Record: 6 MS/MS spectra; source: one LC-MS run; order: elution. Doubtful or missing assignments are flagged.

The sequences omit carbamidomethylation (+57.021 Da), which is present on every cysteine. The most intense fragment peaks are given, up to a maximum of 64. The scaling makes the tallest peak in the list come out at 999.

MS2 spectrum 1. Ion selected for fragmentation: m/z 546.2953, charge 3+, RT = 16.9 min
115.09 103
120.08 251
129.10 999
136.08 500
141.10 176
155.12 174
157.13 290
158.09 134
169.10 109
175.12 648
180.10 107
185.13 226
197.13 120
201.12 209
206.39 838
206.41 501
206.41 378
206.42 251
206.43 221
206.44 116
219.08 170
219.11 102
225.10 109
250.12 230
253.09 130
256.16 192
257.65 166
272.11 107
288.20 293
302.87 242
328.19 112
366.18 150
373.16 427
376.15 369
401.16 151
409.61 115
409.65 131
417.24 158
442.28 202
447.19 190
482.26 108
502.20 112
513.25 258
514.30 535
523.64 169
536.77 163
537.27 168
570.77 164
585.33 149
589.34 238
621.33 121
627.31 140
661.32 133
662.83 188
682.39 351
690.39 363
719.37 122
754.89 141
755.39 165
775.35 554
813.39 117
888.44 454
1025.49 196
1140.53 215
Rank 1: KALAIDHLNEDQ[+0.9840]LR 0.99
Calculated monoisotopic mass: 1635.8580 Da | Cleavages seen: 12 of 13 | Protein's organism: Mus musculus
Labelled peaks: y1-NH3+ = 158.09; y1+ = 175.12; ALA internal = 256.16; y2+ = 288.20; IDH internal = 366.18; y3+ = 417.24; y8++ = 513.25; y9++ = 570.77; y10++ = 627.31; y5+ = 661.32; y11++ = 662.83; y12++ = 719.37; y13++ = 754.89; y13++ isotope = 755.39; y6+ = 775.35; y7+ = 888.44; y8+ = 1025.49; y9+ = 1140.53

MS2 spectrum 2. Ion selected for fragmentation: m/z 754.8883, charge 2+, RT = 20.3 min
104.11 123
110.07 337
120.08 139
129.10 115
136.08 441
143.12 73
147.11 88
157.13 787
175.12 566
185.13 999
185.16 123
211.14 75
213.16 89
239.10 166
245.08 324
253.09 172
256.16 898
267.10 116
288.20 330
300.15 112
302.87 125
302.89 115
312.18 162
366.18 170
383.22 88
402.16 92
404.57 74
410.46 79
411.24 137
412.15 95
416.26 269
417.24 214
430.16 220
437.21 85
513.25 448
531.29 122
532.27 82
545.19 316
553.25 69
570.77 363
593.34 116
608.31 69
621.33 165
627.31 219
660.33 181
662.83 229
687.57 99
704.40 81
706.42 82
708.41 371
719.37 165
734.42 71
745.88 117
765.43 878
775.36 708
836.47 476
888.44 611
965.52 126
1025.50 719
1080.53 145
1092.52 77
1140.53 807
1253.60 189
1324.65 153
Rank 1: ALAIDHLN[+0.9840]EDQLR 0.80; or ALAIDHLNEDQ[+0.9840]LR 0.20
The peaks do not settle the modification site.
Protein's organism: Mus musculus
Labelled peaks (best match): immonium H = 110.07; a2+ = 157.13; y1+ = 175.12; b2+ = 185.13; N[+0.9840]E internal = 245.08; DH internal = 253.09; b3+ = 256.16; y2+ = 288.20; AID internal = 300.15; IDH internal = 366.18; y3+ = 416.26; AIDH internal = 437.21; y8++ = 513.25; y4+ = 531.29; y9++ = 570.77; a6+ = 593.34; b6+ = 621.33; y10++ = 627.31; y5+ = 660.33; y11++ = 662.83; a7+ = 706.42; y12++ = 719.37; b7+ = 734.42; prec-H2O++ = 745.88; y6+ = 775.36; y7+ = 888.44; y8+ = 1025.50; y9+ = 1140.53; y10+ = 1253.60; y11+ = 1324.65

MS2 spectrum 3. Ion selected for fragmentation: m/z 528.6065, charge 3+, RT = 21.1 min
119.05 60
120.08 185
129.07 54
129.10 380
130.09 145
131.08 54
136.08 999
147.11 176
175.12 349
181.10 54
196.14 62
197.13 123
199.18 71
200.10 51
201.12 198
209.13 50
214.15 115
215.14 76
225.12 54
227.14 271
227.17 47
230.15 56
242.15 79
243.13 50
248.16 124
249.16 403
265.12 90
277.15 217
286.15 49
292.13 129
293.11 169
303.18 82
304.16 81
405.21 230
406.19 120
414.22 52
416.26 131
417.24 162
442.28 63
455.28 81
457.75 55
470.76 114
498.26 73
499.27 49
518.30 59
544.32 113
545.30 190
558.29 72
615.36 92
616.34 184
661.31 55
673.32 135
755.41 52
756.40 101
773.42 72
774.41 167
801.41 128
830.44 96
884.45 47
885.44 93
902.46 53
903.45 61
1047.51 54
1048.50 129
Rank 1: IYQIYEGTAQ[+0.9840]IQR 0.65; or IYQIYEGTAQIQ[+0.9840]R 0.30
The peaks do not settle the modification site.
Protein's organism: Mus musculus
Labelled peaks (best match): immonium Y = 136.08; y1+ = 175.12; QI-CO internal = 214.15; Q[+0.9840]I-CO internal = 215.14; QI internal = 242.15; Q[+0.9840]I internal = 243.13; a2+ = 249.16; YE-CO internal = 265.12; b2+ = 277.15; y2-NH3+ = 286.15; YQ internal = 292.13; YE internal = 293.11; y2+ = 303.18; b3+ = 405.21; IYE internal = 406.19; y3+ = 416.26; b4+ = 518.30; y4+ = 545.30; y5+ = 616.34; y7-H2O+ = 756.40; y7+ = 774.41; y8-H2O+ = 885.44; y8+ = 903.45; y9-H2O+ = 1048.50

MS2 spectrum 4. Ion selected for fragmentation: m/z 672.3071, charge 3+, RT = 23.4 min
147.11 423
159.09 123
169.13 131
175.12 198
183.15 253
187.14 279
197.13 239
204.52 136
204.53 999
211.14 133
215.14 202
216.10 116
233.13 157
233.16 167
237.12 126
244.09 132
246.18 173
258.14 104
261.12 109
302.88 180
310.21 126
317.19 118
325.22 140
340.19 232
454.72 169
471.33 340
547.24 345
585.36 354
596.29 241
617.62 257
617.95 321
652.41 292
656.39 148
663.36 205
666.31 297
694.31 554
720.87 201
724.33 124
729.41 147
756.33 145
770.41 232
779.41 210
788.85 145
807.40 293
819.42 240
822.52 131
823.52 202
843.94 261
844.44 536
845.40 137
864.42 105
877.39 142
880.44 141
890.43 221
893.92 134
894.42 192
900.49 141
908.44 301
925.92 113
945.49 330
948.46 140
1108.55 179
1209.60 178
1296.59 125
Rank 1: AANEAGYFNEEM[+31.9898]APIEVK 0.40
Labelled peaks: y1+ = 147.11; y2+ = 246.18; y5+ = 585.36; y6+ = 656.39; y7+ = 819.42; y8+ = 948.46

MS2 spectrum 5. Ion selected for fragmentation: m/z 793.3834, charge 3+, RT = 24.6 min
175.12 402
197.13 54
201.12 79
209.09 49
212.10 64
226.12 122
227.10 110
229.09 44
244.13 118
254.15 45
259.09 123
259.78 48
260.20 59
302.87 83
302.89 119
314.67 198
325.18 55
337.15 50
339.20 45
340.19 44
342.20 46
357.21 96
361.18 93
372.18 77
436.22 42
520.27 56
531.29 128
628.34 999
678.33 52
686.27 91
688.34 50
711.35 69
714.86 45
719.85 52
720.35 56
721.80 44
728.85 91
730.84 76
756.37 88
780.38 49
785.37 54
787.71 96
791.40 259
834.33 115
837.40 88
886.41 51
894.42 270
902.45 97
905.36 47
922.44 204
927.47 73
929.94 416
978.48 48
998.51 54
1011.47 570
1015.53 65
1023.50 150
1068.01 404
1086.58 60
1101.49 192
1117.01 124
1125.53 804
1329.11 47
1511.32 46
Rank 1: unknown

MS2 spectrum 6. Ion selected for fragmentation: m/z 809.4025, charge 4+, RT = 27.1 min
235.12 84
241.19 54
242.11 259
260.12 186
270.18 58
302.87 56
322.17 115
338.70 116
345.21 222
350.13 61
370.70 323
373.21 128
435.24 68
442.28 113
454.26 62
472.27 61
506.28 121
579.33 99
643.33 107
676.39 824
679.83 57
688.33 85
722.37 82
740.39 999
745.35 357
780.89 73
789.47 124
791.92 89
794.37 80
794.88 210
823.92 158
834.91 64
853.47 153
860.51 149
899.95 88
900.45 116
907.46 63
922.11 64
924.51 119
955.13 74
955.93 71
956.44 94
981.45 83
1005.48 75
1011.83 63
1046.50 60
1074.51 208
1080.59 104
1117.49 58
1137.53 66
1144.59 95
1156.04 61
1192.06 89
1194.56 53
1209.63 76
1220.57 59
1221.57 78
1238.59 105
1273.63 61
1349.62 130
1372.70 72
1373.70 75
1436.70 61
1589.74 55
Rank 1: TTGIVLDSGDGVTHNVPIYEGYALPHAIM[+15.9949]R, carrying a sodium ion in place of a proton (+21.982 Da) at an undetermined site 0.90
Labelled peaks: PH internal = 235.12; b3-H2O+ = 242.11; b3+ = 260.12; GIV internal = 270.18; y5++ = 322.17; y6-CH4SO++ = 338.70; a4+ = 345.21; YEG internal = 350.13; y6++ = 370.70; b4+ = 373.21; y3+ = 435.24; y4-CH4SO+ = 442.28; b5-H2O+ = 454.26; b5+ = 472.27; y4+ = 506.28; y5-CH4SO+ = 579.33; y5+ = 643.33; y6-CH4SO+ = 676.39; b14++ = 688.33; b7+ = 722.37; y6+ = 740.39; b15++ = 745.35; y7-CH4SO+ = 789.47; y14-CH4SO++ = 791.92; b16++ = 794.88; y14++ = 823.92; y7+ = 853.47; y8-CH4SO+ = 860.51; b18++ = 899.95; b18++ isotope = 900.45; y8+ = 924.51; b10+ = 981.45; b21++ = 1074.51; y10-CH4SO+ = 1080.59; b12+ = 1137.53; y10+ = 1144.59; b22++ = 1156.04; y11-CH4SO+ = 1209.63; b13-H2O+ = 1220.57; b13-H2O+ isotope = 1221.57; b13+ = 1238.59; y11+ = 1273.63; y12-CH4SO+ = 1372.70; y12-CH4SO+ isotope = 1373.70; y12+ = 1436.70

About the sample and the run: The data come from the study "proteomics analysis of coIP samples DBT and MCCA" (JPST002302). Sample organism: Mus musculus. Co-immunoprecipitation proteomics from mouse hearts to examine interaction partners of BCKDH complex component DBT and of MCCA in wild type versus mitolnc-deficient mice. Specific antibody pull-downs are compared with IgG control pull-downs, with three biological replicates per group, each analysed as several runs. Sample conditions: treatment: anti-MCCA antibody pull-down. Proteins were proteolysed with trypsin. The spectra come from Q Exactive, and fragmentation was by HCD.